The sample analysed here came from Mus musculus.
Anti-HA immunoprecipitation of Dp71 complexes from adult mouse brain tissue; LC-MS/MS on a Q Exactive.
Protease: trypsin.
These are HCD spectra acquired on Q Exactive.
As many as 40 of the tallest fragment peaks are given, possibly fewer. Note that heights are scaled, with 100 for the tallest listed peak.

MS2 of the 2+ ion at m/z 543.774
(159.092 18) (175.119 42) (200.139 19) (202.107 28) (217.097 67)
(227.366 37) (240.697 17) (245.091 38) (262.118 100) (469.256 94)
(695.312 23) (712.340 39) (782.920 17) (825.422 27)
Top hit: FNIQDFFR
Est. probability: 0.99
Molecular formula: C52H71N13O13; Calculated mass: 1085.5294 Da; Explained intensity: 64%; Taxon: Mus musculus; Neutral mass: 1085.533 Da; Residues the ladder does not order: F1-N2, Q4-D5
Fragment annotation:
(159.092 18)[n/a] (175.119 42)[y1] (200.139 19)[n/a] (202.107 28)[n/a] (217.097 67)[n/a]
(227.366 37)[n/a] (240.697 17)[n/a] (245.091 38)[b2-NH3] (262.118 100)[b2] (469.256 94)[y3]
(695.312 23)[y5-NH3] (712.340 39)[y5] (782.920 17)[n/a] (825.422 27)[y6]